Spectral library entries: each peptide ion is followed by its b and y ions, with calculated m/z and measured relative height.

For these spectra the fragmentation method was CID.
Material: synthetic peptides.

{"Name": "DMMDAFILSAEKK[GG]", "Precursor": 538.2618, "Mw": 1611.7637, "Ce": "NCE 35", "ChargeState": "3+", "mz": [247.0747, 338.6848, 378.1152, 389.2507, 395.2269, 451.7689, 518.2933, 525.3031, 560.8217, 589.3304, 618.3351, 676.3624, 676.8149, 683.8554, 711.2477, 749.3756, 789.4465, 824.3317, 937.4158], "intensity": [13, 3, 2, 2, 4, 1, 5, 4, 5, 4, 24, 9, 3, 100, 2, 3, 3, 4, 1], "assignment": ["b(2)+", "y(5)++", "b(3)+", "y(2)+", "y(6)++", "y(7)++", "y(3)+", "y(8)++", "y(9)++", "y(4)+", "y(10)++", "y(5)+", "b(12)++", "y(11)++", "b(6)+", "y(12)++", "y(6)+", "b(7)+", "b(8)+"]}

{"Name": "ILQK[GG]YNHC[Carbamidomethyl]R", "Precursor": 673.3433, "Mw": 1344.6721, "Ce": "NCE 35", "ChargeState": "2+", "mz": [227.1754, 335.1496, 472.2085, 496.2300, 506.2722, 560.2593, 586.2515, 597.3719, 616.8013, 749.3148, 760.4352, 991.4526, 1011.5370, 1119.5112, 1171.5677], "intensity": [9, 54, 37, 27, 12, 72, 51, 14, 100, 94, 10, 25, 36, 40, 14], "assignment": ["b(2)+", "y(2)+", "y(3)+", "y(6)++", "b(7)++", "y(7)++", "y(4)+", "b(4)+", "y(8)++", "y(5)+", "b(5)+", "y(6)+", "b(7)+", "y(7)+", "b(8)+"]}

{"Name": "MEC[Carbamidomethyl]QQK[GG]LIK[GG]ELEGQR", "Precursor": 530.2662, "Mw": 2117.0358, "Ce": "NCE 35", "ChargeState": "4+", "mz": [175.1190, 245.1244, 261.0904, 301.6665, 303.1775, 325.1736, 360.1990, 366.1878, 400.5629, 421.1210, 460.1917, 463.2322, 481.2756, 487.2567, 489.2416, 506.2464, 516.7337, 523.9617, 543.7988, 549.1796, 566.6479, 573.2758, 586.9553, 600.3408, 602.3256, 605.9625, 619.9915, 648.6486, 663.0057, 677.2382, 694.3447, 721.4097, 731.3682, 758.8660, 785.4390, 815.4080, 849.4683, 879.9293, 919.3760, 973.5061, 1032.4601, 1145.5442], "intensity": [5, 3, 18, 6, 3, 2, 54, 3, 5, 12, 29, 8, 15, 45, 60, 20, 9, 7, 50, 11, 13, 10, 15, 56, 24, 2, 100, 6, 41, 13, 11, 15, 18, 9, 3, 8, 1, 1, 2, 2, 2, 3], "assignment": ["y(1)+", "y(4)++", "b(2)+", "y(5)++", "y(2)+", "y(7)+++", "y(3)+", "y(6)++", "y(9)+++", "b(3)+", "b(6)++", "b(9)+++", "y(10)+++", "y(7)++", "y(4)+", "b(10)+++", "b(7)++", "y(11)+++", "y(8)++", "b(4)+", "y(12)+++", "b(8)++", "b(12)+++", "y(9)++", "y(5)+", "b(13)+++", "y(13)+++", "b(14)+++", "y(14)+++", "b(5)+", "b(9)++", "y(10)++", "y(6)+", "b(10)++", "y(11)++", "b(11)++", "y(12)++", "b(12)++", "b(6)+", "y(7)+", "b(7)+", "b(8)+"]}

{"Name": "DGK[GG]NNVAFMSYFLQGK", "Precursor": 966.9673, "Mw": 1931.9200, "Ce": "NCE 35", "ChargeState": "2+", "mz": [332.1928, 415.1936, 445.2769, 480.7303, 487.2442, 529.2365, 546.2505, 592.3453, 596.2970, 643.2794, 645.8312, 671.2982, 702.8527, 742.3478, 744.8325, 755.4086, 801.3745, 813.3849, 842.4407, 865.4037, 880.9431, 893.9145, 909.4538, 973.4811, 1091.4939, 1120.5496, 1178.5259, 1191.5867, 1290.6552, 1341.5892, 1404.6980, 1488.6576, 1518.7410, 1601.7417, 1729.8003, 1786.8218], "intensity": [6, 14, 14, 1, 2, 7, 1, 21, 2, 8, 1, 2, 2, 37, 3, 18, 2, 26, 51, 3, 10, 3, 66, 19, 20, 55, 11, 100, 18, 10, 14, 7, 19, 9, 9, 1], "assignment": ["y(3)+", "b(3)+", "y(4)+", "b(8)++", "y(8)++", "b(4)+", "b(9)++", "y(5)+", "y(10)++", "b(5)+", "y(11)++", "b(11)++", "y(12)++", "b(6)+", "b(12)++", "y(6)+", "b(13)++", "b(7)+", "y(7)+", "b(14)++", "y(14)++", "b(15)++", "y(15)++", "y(8)+", "b(9)+", "y(9)+", "b(10)+", "y(10)+", "y(11)+", "b(11)+", "y(12)+", "b(12)+", "y(13)+", "b(13)+", "b(14)+", "b(15)+"]}

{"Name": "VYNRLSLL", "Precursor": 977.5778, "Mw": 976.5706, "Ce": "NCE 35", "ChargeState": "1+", "mz": [332.2180, 377.1819, 445.3021, 533.2831, 601.4032, 646.3671, 715.4461, 733.3992, 846.4832, 878.5094], "intensity": [1, 5, 7, 59, 31, 16, 31, 26, 100, 4], "assignment": ["y(3)+", "b(3)+", "y(4)+", "b(4)+", "y(5)+", "b(5)+", "y(6)+", "b(6)+", "b(7)+", "y(7)+"]}

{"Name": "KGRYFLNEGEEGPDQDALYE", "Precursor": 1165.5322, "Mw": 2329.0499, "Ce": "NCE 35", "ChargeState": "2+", "mz": [424.2078, 495.2449, 505.2881, 597.7988, 652.3566, 738.3304, 739.3572, 765.4406, 796.8706, 853.3574, 860.8999, 879.4835, 918.4134, 950.4102, 953.9319, 1007.4316, 1008.5261, 1010.4739, 1065.5476, 1072.9740, 1092.0056, 1101.4847, 1136.4742, 1194.5902, 1265.5168, 1322.5383, 1323.6328, 1380.6543, 1451.5809, 1477.7070, 1565.6238, 1592.7340, 1678.7079, 1720.7925, 1825.7762, 1835.8195, 1906.8566], "intensity": [1, 4, 3, 2, 7, 19, 5, 16, 18, 4, 9, 17, 88, 15, 27, 36, 43, 91, 10, 4, 67, 32, 12, 30, 2, 12, 64, 19, 3, 5, 7, 100, 3, 5, 2, 9, 1], "assignment": ["y(3)+", "y(4)+", "b(4)+", "b(10)++", "b(5)+", "y(6)+", "b(13)++", "b(6)+", "b(14)++", "y(7)+", "b(15)++", "b(7)+", "b(16)++", "y(8)+", "b(17)++", "y(9)+", "b(8)+", "b(18)++", "b(9)+", "y(18)++", "b(19)++", "y(19)++", "y(10)+", "b(10)+", "y(11)+", "y(12)+", "b(11)+", "b(12)+", "y(13)+", "b(13)+", "y(14)+", "b(14)+", "y(15)+", "b(15)+", "y(16)+", "b(16)+", "b(17)+"]}